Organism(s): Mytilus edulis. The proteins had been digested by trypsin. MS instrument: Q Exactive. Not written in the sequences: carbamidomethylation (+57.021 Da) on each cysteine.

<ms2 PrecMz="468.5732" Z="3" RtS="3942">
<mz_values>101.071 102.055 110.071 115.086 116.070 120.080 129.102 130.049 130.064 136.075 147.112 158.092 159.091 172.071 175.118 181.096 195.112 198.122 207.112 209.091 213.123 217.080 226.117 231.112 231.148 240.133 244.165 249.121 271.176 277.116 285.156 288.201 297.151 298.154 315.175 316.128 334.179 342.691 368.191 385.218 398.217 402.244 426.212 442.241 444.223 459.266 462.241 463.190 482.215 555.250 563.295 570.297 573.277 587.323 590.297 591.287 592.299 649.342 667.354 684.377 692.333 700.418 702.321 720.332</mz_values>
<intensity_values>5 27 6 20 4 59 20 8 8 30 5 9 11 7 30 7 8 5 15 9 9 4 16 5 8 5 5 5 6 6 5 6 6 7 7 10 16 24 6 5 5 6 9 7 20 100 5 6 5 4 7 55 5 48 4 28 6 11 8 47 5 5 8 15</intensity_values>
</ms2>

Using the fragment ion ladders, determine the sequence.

The uncharged mass of the precursor at m/z 468.5732 (3+) is 1402.698 Da.

Beginning at water plus a proton (19.018), read the y ions from the C-terminus:
y1 175.118: +156.100 = R
y2 288.201: +113.083 = L/I
y3 402.244: +114.043 = N
y4 459.266: +57.022 = G
y5 587.323: +128.057 = Q
y6 684.377: +97.054 = P
Delta (MH+ - last y): 719.33 = a stretch of undetermined residues

b series, N-terminal residue first, counted from a proton (1.007):
b? 444.223: +443.216 = a stretch of undetermined residues
b? 591.287: +147.064 = F
b? 720.332: +129.045 = E

So far the sequence reads [gap 443.216]FEPQGNLR, with masses in place of the unread parts. Each L may be isoleucine.

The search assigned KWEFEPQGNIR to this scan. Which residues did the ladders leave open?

Gap 443.216 -> KWE (443.217)
Total: 1402.699 Da calculated, 1402.698 Da from the precursor.

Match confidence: 0.99
What each peak is: 101.071: Q immonium, 102.055: E immonium, 120.080: F immonium, 158.092: b2++, 159.091: W immonium, 172.071: int GN, 175.118: y1, 198.122: int PQ-CO, 226.117: int PQ, 249.121: int EF-CO, 271.176: y2-NH3, 277.116: int EF, 285.156: int GNI, 288.201: y2, 298.154: b2-NH3, 316.128: int WE, 334.179: y6-NH3++, 342.691: y6++, 385.218: y3-NH3, 402.244: y3, 426.212: b3-H2O, 442.241: y4-NH3, 444.223: b3, 459.266: y4, 563.295: a4, 570.297: y5-NH3, 573.277: b4-H2O, 587.323: y5, 591.287: b4, 667.354: y6-NH3, 684.377: y6, 692.333: a5, 702.321: b5-H2O, 720.332: b5